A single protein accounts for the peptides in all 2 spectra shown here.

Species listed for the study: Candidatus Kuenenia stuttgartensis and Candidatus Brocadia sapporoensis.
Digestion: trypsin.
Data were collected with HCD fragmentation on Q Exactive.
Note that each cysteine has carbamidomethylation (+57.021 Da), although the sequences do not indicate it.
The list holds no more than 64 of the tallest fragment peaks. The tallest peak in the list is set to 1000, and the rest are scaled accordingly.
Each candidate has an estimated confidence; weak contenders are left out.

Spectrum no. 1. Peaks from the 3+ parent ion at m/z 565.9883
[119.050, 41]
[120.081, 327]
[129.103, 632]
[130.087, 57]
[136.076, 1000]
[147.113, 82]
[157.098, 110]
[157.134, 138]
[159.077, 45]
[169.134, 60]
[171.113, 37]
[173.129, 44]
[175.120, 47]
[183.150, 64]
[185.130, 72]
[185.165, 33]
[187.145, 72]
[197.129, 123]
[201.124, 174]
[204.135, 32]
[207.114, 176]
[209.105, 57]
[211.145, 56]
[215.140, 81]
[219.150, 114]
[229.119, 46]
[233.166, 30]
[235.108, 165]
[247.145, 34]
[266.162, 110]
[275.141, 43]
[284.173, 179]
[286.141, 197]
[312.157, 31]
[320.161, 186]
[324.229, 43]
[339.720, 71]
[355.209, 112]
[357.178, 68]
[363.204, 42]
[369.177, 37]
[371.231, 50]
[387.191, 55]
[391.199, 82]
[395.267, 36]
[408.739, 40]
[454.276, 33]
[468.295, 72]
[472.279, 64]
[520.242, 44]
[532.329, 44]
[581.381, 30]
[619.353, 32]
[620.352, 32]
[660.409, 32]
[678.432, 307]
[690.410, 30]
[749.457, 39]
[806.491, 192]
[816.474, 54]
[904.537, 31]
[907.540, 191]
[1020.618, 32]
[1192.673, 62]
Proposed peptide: GVYAIGDITGAPLLAHK - 99%
Peak assignments:
147.113 y1+
284.173 y2+
355.209 y3+
468.295 y4+
581.381 y5+
678.432 y6+
339.720 y6++
806.491 y8+
907.540 y9+
454.276 y9++
1020.618 y10+
1192.673 y12+
157.098 b2+
320.161 b3+
391.199 b4+
130.087 y1-NH3+
266.162 y2-H2O+
129.103 a2+
363.204 a4+
157.134 int AI-CO
159.077 int TG
171.113 int IG
183.150 int PL-CO
185.130 int AI
187.145 int IT-CO
197.129 int IT-H2O
201.124 int DI-CO
207.114 int YA-CO
209.105 int AH
211.145 int PL
215.140 int IT
229.119 int DI
235.108 int YA
286.141 int IGD
324.229 int PLL
357.178 int AIGD
387.191 int GDIT
395.267 int APLL
532.329 int PLLAH
136.076 Imm-Y

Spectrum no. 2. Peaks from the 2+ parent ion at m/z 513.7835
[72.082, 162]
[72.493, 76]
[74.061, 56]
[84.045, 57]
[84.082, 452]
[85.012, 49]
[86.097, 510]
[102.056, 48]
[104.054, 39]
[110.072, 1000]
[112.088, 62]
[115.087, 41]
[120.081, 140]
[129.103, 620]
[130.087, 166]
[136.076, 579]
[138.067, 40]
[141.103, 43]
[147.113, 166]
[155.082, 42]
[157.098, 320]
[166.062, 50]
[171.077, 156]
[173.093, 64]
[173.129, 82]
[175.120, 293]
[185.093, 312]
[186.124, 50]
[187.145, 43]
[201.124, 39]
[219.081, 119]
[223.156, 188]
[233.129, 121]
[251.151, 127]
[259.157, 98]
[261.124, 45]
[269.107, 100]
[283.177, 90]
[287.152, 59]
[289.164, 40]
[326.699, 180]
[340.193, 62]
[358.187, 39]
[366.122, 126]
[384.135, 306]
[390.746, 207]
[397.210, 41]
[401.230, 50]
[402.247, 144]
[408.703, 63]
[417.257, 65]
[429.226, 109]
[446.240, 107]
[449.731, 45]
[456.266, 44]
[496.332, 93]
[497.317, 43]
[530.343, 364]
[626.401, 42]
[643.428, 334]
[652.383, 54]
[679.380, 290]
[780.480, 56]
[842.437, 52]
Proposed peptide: DMHIINRK - 99%
Peak assignments:
147.113 y1+
417.257 y3+
530.343 y4+
643.428 y5+
780.480 y6+
390.746 y6++
456.266 y7++
384.135 b3+
129.103 y1-H2O+
130.087 y1-NH3+
626.401 y5-NH3+
366.122 b3-H2O+
219.081 a2+
497.317 int IINR
84.082 Imm-K-NH3
86.097 Imm-L/I
104.054 Imm-M
110.072 Imm-H
112.088 Imm-R-NH3

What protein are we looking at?
Dihydrolipoyl dehydrogenase (pdhD, A0A2C9CK68, Kuenenia stuttgartiensis).

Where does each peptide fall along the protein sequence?
GVYAIGDITGAPLLAHK (310-326), DMHIINRK (342-349).

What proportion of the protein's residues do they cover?
Coverage 5% (25/474 residues).